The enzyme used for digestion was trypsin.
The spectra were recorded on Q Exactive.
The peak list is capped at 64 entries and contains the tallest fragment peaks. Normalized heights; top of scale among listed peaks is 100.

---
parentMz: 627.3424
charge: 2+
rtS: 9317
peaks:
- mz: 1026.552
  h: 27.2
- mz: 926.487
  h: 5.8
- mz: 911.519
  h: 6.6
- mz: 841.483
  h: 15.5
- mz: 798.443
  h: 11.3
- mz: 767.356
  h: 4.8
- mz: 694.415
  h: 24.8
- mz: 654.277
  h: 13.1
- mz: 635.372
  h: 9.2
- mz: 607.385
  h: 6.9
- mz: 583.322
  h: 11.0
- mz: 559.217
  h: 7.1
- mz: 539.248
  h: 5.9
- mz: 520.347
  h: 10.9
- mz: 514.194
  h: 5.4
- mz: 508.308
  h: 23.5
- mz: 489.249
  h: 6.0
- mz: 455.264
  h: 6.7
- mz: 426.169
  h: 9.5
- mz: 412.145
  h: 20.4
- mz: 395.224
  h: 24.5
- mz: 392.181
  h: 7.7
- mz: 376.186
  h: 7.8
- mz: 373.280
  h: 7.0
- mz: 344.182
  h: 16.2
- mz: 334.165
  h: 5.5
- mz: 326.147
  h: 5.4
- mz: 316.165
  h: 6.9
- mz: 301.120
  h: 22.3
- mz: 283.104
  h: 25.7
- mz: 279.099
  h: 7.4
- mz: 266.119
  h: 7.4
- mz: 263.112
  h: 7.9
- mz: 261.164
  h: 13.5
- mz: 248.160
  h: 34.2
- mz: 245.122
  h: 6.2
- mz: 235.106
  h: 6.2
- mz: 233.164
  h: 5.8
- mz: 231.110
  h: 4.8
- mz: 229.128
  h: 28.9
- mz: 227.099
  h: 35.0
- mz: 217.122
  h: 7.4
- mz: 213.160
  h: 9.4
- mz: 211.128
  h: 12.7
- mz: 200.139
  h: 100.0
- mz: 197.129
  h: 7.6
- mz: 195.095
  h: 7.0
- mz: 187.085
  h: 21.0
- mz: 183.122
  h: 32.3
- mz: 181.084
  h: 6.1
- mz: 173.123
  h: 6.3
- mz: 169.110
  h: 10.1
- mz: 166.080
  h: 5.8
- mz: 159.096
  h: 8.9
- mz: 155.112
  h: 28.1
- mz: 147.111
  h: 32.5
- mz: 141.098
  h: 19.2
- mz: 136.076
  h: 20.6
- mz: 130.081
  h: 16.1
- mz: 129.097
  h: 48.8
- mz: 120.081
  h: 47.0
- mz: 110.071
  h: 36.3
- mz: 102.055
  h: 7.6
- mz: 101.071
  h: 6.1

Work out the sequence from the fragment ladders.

The precursor sits at m/z 627.3424 with charge 2+, so the neutral mass is 1252.670 Da.

The y ladder begins at 19.018 (water plus a proton) and is read from the C-terminus:
y1 147.111: +128.093 = K
y3 373.280: +226.169 = perhaps L/I + L/I
y4 520.347: +147.067 = F
y5 635.372: +115.025 = D
y6 798.443: +163.071 = Y
y7 911.519: +113.076 = L/I
y8 1026.552: +115.033 = D
Last y -> MH+ (whole peptide): 227.13 = a gap (could be A + R, or L/I + N, or Q + V, in either order)

Combined: [227.13]DLYDF[226.169]K. These steps give only the mass of each gap. Mass does not tell L from I, so L stands for either.

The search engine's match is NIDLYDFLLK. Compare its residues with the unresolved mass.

227.13: NI, 227.127 by calculation
226.169: LL, 226.168 by calculation
Its calculated mass is 1252.670 Da, and the precursor gives 1252.670.

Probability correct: 99%
Peaks accounted for:
120.081,immonium F
136.076,immonium Y
147.111,y1
200.139,a2
373.280,y3
376.186,int DFL
392.181,int DLY
520.347,y4
539.248,int LYDF
635.372,y5
798.443,y6
911.519,y7
1026.552,y8